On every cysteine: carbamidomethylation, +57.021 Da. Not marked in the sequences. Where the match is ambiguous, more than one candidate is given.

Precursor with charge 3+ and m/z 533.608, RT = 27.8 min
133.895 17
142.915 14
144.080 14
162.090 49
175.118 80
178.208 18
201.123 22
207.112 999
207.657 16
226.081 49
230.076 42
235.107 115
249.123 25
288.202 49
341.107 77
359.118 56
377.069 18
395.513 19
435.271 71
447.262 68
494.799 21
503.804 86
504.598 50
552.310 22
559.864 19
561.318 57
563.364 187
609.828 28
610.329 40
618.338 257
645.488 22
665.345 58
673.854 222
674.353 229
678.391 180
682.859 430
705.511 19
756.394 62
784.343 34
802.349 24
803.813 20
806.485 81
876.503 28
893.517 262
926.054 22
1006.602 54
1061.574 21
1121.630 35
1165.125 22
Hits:
  SFENDLSKDKFIR [99%]
Mods: none | Chemical formula: C71H111N19O23 | Calculated monoisotopic mass: 1597.8100 Da | Matched intensity: 88% | From protein: Two component transcriptional regulator, LytTR family (Fjoh_3483, A5FE78) | Position in protein: 175-187 | Order taken from the database: none
Interpreted peaks:
y1	175.118
LS internal	201.123
a2	207.112
ND internal	230.076
b2	235.107
y2	288.202
END-H2O internal	341.107
END internal	359.118
y3	435.271
y7++	447.262
y8-H2O++	494.799
y8++	503.804
y12+++	504.598
y9-H2O++	552.310
y9++	561.318
y4	563.364
y10-NH3++	609.828
y10-NH3++ iso1	610.329
y10++	618.338
y11-H2O++	673.854
y11-NH3++	674.353
y5	678.391
y11++	682.859
y12++	756.394
y6	806.485
y7	893.517
y8	1006.602
y9	1121.630

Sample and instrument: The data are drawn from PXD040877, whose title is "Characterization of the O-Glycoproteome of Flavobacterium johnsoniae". Sample from Flavobacterium johnsoniae UW101. Experimental condition: strain: UW101; material: soluble fraction; extract: SDS-PAGE gel bands, trypsin digest. The sample was digested using trypsin. Instrument of acquisition: Orbitrap Fusion Lumos.